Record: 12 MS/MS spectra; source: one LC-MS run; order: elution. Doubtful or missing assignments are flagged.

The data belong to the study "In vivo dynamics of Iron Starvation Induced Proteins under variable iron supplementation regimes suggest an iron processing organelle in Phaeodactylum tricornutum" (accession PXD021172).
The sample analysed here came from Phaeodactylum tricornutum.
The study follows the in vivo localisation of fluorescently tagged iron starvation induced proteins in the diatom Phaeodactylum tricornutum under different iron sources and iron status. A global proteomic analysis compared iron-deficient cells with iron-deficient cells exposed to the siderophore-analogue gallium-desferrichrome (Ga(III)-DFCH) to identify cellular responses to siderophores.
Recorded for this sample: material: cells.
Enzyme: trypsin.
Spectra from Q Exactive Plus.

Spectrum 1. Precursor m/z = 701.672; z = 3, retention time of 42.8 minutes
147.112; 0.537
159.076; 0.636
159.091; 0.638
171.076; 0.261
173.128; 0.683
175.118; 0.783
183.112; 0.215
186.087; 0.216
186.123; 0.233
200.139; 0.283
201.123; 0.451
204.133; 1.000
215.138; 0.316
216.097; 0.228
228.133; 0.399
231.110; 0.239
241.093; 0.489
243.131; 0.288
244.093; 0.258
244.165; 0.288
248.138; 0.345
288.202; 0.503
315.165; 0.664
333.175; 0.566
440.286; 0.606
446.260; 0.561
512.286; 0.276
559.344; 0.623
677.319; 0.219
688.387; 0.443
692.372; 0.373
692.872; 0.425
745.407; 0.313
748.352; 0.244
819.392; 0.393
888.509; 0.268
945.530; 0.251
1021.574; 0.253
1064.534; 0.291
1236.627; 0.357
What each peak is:
147.112 y(1)
186.087 internal-GGA
186.123 y(2)-H2O
204.133 y(2)
216.097 a(3)
244.093 b(3)
315.165 y(3)-H2O
333.175 y(3)
446.260 y(4)
559.344 y(5)
688.387 y(6)
888.509 y(8)
Possible peptides:
1. AGDM(+15.99)SH(+57.02)ISTGGGASLELLEGK: 20%
2. (+57.02)-AGDM(+15.99)SHISTGGGASLELLEGK: 10%
3. AGDM(+15.99)SHISTGGGASLE(+57.02)LLEGK: 5%
Same sequence; the site is what is uncertain.

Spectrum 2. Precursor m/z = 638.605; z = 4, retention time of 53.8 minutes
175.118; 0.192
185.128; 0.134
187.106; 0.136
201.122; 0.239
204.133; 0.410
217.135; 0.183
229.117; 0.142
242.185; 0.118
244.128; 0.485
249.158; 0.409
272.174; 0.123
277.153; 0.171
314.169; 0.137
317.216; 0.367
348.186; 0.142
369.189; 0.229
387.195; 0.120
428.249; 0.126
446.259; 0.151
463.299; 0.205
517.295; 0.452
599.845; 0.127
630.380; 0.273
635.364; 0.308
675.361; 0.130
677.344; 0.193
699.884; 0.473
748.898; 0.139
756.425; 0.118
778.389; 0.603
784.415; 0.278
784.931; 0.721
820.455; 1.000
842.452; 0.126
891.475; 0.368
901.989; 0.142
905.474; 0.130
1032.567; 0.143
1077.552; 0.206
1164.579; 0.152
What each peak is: no assignments
Possible peptides: unidentified

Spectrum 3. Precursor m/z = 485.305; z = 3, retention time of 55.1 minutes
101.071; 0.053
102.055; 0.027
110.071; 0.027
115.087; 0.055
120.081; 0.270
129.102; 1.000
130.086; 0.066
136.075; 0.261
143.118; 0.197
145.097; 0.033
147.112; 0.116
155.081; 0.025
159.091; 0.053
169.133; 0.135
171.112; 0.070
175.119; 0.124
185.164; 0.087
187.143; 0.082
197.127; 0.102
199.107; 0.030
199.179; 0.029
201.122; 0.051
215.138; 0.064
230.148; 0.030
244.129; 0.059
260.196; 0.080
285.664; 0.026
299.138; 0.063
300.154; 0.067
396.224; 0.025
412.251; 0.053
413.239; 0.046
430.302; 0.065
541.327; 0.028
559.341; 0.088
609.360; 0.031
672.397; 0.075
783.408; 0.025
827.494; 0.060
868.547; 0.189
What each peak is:
102.055 imm. E
129.102 a(1)
130.086 y(1)-NH3
143.118 internal-GL-CO
147.112 y(1)
169.133 internal-PV-CO
171.112 internal-GL
187.143 y(3)++
197.127 internal-PV
230.148 internal-TK
244.129 b(2)
260.196 y(2)
300.154 internal-IEG
413.239 internal-IEGL
430.302 y(4)
559.341 y(5)
609.360 internal-PVIEGL
868.547 y(8)
Possible peptides:
1. (+57.02)-VSTKLPVIEGLLK: 70%

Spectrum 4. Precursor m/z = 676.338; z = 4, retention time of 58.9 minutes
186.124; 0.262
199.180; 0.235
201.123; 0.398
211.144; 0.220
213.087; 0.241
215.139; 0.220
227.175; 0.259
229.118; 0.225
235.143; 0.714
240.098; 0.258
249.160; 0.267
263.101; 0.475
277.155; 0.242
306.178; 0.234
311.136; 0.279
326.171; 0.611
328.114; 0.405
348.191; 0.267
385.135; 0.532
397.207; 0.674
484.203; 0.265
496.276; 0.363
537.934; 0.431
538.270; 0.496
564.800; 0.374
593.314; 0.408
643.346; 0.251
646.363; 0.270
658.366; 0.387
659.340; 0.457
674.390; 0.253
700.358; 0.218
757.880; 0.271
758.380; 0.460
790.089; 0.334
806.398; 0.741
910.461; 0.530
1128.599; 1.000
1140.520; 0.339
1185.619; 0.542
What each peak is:
235.143 a(2)
306.178 y(7)+++
326.171 internal-PLD
328.114 internal-PDD
397.207 internal-PLDA
484.203 internal-DVPD(+57.02)
496.276 internal-PLDAV
537.934 y(13)+++
538.270 y(13)+++ isotope
593.314 y(9)++
643.346 internal-PLDAVF
659.340 b(6)
674.390 y(5)
700.358 y(11)++
757.880 y(12)++
758.380 y(12)++ isotope
806.398 y(13)++
1185.619 y(9)
Possible peptides:
1. VYPLDAVFDAPDDVPD(+57.02)EIKENKR: 10%
2. VYPLDAVFDAPDDVPDE(+57.02)IKENKR: 10%
3. VYPLDAVFDAPDD(+57.02)VPDEIKENKR: 10%
Same sequence; the site is what is uncertain.

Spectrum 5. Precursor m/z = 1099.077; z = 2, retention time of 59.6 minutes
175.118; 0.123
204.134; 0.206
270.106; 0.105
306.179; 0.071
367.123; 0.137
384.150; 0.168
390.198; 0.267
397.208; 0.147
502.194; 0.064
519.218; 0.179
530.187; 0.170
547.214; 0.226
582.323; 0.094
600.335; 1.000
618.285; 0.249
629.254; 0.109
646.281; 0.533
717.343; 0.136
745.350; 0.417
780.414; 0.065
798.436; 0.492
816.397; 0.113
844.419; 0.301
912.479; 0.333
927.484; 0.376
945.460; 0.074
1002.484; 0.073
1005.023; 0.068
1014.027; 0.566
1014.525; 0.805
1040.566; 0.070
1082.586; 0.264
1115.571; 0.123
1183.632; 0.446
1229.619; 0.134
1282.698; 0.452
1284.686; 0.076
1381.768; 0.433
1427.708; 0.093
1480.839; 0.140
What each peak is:
204.134 y(2)
270.106 internal-PN(+0.98)G
384.150 internal-PN(+0.98)GN
390.198 y(4)
397.208 internal-PLGE
547.214 internal-PN(+0.98)GNY
582.323 y(6)-H2O
600.335 y(6)
646.281 internal-PN(+0.98)GNYV
798.436 y(8)
816.397 b(8)
912.479 y(9)
1005.023 y(20)-H2O++
1014.027 y(20)++
1014.525 b(10)
1082.586 y(11)
1115.571 b(11)
1183.632 y(12)
1282.698 y(13)
1381.768 y(14)
1480.839 y(15)
Possible peptides:
1. AVPN(+0.98)GNYVVVTGINPTPLGEGK: 70%
2. AVPNGN(+0.98)YVVVTGINPTPLGEGK: 20%
Same sequence; the site is what is uncertain.

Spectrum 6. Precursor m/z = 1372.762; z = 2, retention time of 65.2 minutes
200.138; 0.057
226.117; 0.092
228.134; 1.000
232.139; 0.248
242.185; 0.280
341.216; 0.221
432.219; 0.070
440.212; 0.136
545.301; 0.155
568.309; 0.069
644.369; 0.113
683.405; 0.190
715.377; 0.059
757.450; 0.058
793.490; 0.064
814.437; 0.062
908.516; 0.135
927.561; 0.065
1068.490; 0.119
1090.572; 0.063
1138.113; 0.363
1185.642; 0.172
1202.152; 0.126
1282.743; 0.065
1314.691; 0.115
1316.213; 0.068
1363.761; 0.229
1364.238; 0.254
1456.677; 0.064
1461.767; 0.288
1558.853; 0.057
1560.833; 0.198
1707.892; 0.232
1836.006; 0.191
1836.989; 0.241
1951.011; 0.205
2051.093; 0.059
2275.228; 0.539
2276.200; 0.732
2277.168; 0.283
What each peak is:
200.138 a(2)
226.117 internal-PQ
228.134 b(2)
232.139 y(2)
242.185 internal-IK
341.216 b(3)
432.219 y(4)
440.212 internal-PQVD
545.301 y(5)
568.309 internal-PQVDK
644.369 y(6)
715.377 internal-PQVDKF
757.450 y(7)
793.490 b(7)
814.437 b(14)-H2O++
908.516 b(8)
927.561 y(9)
1138.113 y(21)++
1185.642 y(12)
1202.152 y(22)++
1282.743 b(11)
1314.691 y(13)
1363.761 prec-NH3++
1461.767 y(14)
1558.853 b(13)
1560.833 y(15)
1707.892 y(16)
1836.006 y(17)
1951.011 y(18)
2275.228 y(21)
Possible peptides:
1. INIKPQVDKFVFESGNGIIVLAEGR via the M+1 peak: 99%

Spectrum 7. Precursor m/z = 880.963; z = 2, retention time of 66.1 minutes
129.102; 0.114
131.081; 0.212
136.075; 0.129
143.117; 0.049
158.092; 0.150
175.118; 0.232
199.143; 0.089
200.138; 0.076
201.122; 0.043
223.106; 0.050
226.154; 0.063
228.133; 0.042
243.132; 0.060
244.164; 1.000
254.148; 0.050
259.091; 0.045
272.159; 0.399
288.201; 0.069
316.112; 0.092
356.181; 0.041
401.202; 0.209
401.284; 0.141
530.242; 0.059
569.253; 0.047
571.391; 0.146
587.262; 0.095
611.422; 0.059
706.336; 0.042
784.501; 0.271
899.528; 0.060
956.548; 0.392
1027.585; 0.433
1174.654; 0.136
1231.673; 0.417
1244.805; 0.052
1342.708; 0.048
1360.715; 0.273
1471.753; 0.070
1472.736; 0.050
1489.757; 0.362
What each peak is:
131.081 a(1)
158.092 y(1)-NH3
175.118 y(1)
243.132 internal-LE
244.164 a(2)
254.148 b(2)-H2O
259.091 internal-EE
272.159 b(2)
288.201 y(2)
316.112 internal-EEG
401.202 b(3)
401.284 y(3)
530.242 b(4)
569.253 b(5)-H2O
571.391 y(5)
587.262 b(5)
784.501 y(7)
899.528 y(8)
956.548 y(9)
1027.585 y(10)
1174.654 y(11)
1231.673 y(12)
1342.708 y(13)-H2O
1360.715 y(13)
1471.753 y(14)-H2O
1472.736 y(14)-NH3
1489.757 y(14)
Possible peptides:
1. (+57.02)-TLEEGFAGDNVGILLR: 35%

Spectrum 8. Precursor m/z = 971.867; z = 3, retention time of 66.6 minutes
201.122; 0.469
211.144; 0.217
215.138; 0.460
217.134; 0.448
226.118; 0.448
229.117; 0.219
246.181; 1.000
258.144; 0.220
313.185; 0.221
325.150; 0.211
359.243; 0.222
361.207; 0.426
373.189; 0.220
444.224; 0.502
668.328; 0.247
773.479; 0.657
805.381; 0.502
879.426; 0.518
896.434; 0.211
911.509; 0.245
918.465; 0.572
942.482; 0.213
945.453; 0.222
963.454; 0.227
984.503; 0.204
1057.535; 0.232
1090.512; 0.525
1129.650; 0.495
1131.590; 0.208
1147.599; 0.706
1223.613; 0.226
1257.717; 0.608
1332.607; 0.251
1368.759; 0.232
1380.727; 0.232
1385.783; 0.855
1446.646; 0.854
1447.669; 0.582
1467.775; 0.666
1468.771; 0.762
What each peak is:
246.181 y(2)
361.207 y(3)
911.509 b(8)
1131.590 b(10)
1380.727 y(13)
1467.775 y(14)
1468.771 y(14) isotope
Possible peptides:
1. LAEELNKLGYTLVSGGTDNHLVLIDVK via the M+2 peak: 60%

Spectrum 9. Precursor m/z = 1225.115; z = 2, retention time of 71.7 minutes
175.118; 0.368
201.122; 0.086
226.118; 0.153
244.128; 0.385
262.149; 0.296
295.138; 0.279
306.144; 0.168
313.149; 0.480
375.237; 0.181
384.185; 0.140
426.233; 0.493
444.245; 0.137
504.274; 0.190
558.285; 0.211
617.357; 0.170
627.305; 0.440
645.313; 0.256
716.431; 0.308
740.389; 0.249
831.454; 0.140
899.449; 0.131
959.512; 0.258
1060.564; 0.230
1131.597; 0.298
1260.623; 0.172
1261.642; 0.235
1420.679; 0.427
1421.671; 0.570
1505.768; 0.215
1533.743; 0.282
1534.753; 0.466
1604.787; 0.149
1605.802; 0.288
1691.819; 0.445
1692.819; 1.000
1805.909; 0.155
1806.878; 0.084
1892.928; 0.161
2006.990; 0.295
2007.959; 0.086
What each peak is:
175.118 y(1)
201.122 internal-SI
226.118 b(2)-H2O
244.128 b(2)
262.149 y(2)
313.149 b(3)-H2O
375.237 y(3)
426.233 b(4)-H2O
444.245 b(4)
504.274 y(4)
558.285 b(5)
617.357 y(5)
627.305 b(6)-H2O
645.313 b(6)
716.431 y(6)
740.389 b(7)-H2O
831.454 y(7)
899.449 b(9)-NH3
959.512 y(9)
1060.564 y(10)
1131.597 y(11)
1260.623 y(12)
1420.679 y(13)
1421.671 y(13) isotope
1533.743 y(14)
1534.753 y(14) isotope
1604.787 y(15)
1605.802 y(15) isotope
1691.819 y(16)
Possible peptides:
1. (+57.02)-VSSINSISALC(+57.02)EATGADVLEISR: 75%

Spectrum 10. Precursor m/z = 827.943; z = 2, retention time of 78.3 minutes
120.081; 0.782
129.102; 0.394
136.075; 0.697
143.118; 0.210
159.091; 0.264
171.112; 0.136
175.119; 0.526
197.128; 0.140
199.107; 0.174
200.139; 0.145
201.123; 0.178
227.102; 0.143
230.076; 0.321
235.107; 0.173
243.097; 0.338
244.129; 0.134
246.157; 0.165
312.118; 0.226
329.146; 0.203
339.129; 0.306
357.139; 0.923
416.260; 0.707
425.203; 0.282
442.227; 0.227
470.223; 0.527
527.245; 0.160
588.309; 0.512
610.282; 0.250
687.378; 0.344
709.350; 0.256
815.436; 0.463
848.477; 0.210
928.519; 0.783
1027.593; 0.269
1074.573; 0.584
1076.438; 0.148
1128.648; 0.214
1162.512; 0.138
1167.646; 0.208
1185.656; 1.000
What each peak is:
143.118 internal-IG-CO
171.112 internal-IG
175.119 y(1)
201.123 internal-TV
230.076 internal-DN
243.097 b(2)
246.157 y(2)
329.146 a(3)
339.129 b(3)-H2O
357.139 b(3)
416.260 y(4)
442.227 a(4)
470.223 b(4)
527.245 b(5)
588.309 y(6)
610.282 b(6)-H2O
687.378 y(7)
709.350 b(7)-H2O
815.436 y(8)
928.519 y(9)
1027.593 y(10)
1167.646 y(12)-H2O
1185.656 y(12)
Possible peptides:
1. (+27.99)-VDNIGTVLQVGDGIAR: 85%

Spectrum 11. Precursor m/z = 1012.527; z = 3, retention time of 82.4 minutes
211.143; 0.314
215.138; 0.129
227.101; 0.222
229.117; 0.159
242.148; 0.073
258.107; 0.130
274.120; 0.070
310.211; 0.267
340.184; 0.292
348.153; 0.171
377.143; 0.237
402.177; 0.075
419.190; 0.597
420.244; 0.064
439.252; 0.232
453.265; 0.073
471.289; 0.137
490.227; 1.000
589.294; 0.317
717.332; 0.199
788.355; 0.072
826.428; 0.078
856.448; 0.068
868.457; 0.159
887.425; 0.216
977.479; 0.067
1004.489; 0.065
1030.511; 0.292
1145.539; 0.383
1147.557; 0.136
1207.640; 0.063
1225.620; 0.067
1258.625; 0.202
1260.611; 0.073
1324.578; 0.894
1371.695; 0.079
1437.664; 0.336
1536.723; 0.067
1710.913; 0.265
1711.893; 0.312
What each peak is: no assignments
Possible peptides: no peptide assigned

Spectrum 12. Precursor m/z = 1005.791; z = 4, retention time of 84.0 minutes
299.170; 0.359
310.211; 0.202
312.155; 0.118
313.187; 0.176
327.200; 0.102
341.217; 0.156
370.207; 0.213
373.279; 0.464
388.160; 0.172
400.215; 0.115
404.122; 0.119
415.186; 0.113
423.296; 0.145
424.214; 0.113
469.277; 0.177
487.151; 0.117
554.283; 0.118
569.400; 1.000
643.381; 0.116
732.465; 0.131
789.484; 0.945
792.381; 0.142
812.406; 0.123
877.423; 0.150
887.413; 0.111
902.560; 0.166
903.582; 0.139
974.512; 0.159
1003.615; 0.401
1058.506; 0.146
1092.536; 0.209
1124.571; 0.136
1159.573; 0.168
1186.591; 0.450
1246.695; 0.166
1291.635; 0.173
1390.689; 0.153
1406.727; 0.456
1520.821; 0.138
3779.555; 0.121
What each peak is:
299.170 internal-AVQ
310.211 internal-PVL
313.187 internal-QAL
341.217 b(4)
370.207 internal-AVQA
373.279 y(3)
388.160 internal-LC(+57.02)N
400.215 internal-LSQA
404.122 internal-C(+57.02)NE
423.296 internal-PVLL
469.277 b(5)
569.400 y(5)
732.465 y(6)
789.484 y(7)
902.560 y(8)
1003.615 y(9)
1246.695 y(11)
1406.727 y(12)
Possible peptides:
1. AVAVQAGVATVPGHDGVVETLSQALQLC(+57.02)NETIGYPVLLK via the M+2 peak: 90%